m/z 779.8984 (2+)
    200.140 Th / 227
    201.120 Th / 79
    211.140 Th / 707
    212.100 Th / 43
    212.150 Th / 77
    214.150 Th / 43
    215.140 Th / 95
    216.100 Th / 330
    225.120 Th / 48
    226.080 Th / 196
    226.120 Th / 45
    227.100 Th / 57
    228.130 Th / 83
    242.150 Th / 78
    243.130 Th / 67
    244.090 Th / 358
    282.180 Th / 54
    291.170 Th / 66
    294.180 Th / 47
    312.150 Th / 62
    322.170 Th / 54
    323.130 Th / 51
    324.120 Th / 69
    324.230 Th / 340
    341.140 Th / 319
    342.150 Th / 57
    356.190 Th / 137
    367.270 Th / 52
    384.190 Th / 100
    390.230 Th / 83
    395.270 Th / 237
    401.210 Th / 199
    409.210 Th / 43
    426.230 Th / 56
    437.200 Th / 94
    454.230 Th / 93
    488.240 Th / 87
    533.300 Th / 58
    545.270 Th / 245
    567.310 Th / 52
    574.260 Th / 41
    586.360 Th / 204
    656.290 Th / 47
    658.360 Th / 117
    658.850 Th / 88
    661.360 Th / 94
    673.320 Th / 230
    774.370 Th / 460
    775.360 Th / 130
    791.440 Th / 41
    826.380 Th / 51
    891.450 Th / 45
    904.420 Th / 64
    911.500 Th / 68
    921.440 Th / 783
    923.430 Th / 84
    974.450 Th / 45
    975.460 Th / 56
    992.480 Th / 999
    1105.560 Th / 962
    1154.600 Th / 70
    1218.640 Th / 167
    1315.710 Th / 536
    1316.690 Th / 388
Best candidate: NEPILAFTQGSPER
Probability correct: 0.99
PTMs: none; Calculated monoisotopic mass: 1557.7787 Da; Precursor mass error: +2.3 ppm; Intensity explained: 62%; Backbone bonds with an ion: 10 of 13; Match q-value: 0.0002; Precursor neutral mass: 1557.782 Da; Specificity: one end was not made by the enzyme; Residues whose order the peaks leave open: N1-E2, P12-R14
Assignments: y3 401.210; y4 488.240; y5 545.270; y6 673.320; y7 774.370; y8 921.440; y9 992.480; y10 1105.560; y11 1218.640; y12 1315.710; y12++ 658.360; b2 244.090; b3 341.140; b4 454.230; b5 567.310; y3-NH3 384.190; y6-NH3 656.290; y8-NH3 904.420; y9-H2O 974.450; y9-NH3 975.460; b2-H2O 226.080; b3-H2O 323.130; b3-NH3 324.120; b4-NH3 437.200; a2 216.100; a4 426.230; internal EP 227.100

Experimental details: The sample was prepared from Rattus norvegicus. For digestion, trypsin was used. Mass spectrometer: Q Exactive HF-X.